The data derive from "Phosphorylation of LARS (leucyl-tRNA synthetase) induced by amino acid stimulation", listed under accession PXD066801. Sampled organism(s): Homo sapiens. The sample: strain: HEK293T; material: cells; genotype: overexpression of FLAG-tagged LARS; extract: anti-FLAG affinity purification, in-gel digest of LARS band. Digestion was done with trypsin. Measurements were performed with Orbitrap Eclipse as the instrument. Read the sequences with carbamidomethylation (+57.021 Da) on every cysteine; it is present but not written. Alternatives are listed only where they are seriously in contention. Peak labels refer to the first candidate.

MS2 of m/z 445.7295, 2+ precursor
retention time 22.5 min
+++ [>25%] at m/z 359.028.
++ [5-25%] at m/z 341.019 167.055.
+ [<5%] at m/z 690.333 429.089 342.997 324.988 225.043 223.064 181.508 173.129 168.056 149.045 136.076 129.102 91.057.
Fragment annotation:
y6+: 690.333
a2+: 173.129
Best candidate: SLCAAVNR (60%); or another sequence or form (40%)
Precursor neutral mass: 889.444 Da